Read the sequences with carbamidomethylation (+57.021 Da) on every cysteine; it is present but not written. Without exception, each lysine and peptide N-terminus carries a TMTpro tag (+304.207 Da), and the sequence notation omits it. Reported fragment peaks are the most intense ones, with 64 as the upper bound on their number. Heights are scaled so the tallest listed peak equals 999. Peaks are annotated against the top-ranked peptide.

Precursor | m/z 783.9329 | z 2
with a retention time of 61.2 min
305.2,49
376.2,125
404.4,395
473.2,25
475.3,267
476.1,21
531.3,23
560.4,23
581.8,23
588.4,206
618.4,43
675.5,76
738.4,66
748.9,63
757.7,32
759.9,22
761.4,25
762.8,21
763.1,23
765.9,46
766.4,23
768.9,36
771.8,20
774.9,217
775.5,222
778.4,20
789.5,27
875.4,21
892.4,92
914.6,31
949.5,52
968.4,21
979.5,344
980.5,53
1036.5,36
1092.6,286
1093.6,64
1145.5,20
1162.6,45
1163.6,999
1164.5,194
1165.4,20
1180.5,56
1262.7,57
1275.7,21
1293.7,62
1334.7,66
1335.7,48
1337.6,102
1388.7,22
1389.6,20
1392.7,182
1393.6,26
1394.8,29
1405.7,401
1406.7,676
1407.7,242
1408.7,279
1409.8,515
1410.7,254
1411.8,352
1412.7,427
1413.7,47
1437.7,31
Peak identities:
376.2  a(1)
404.4  b(1)
475.3  b(2)
531.3  y(5)
560.4  a(3)
588.4  b(3)
618.4  y(6)
675.5  b(4)
761.4  y(7)-NH3
774.9  prec-H2O++
778.4  y(7)
789.5  b(5)
875.4  y(8)-NH3
892.4  y(8)
949.5  b(6)
979.5  y(9)
980.5  y(9) isotope
1036.5  b(7)
1092.6  y(10)
1093.6  b(8)
1145.5  y(11)-H2O
1162.6  b(9)-H2O
1163.6  y(11)
1164.5  y(11) isotope
1180.5  b(9)
1275.7  b(10)-H2O
1293.7  b(10)
1392.7  b(11)
1393.6  b(11) isotope
Shortlist:
1. VALSNCSGSLVR | very high
PTMs: only the fixed ones; Molecular formula: C59[13C]7H116N18[15N]2O21S; Theoretical neutral mass: 1565.8520 Da; Precursor mass error: -0.5 ppm; Protein: Serine protease (KY5_7358c, A0A291QLI5); Taxon: Streptomyces formicae; Precursor neutral mass: 1565.851 Da; Cleavage: one end was not made by the enzyme; Order not shown by the fragments: none

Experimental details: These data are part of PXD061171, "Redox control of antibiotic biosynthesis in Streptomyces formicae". The sample analysed here came from Streptomyces formicae. Sample conditions: material: whole-cell biomass; medium: SFM agar; time: 5 days growth. The digesting enzyme was trypsin. For these measurements the instrument was Orbitrap Eclipse and fragmentation was done by CID. Fragment m/z values are accurate only to about 0.5.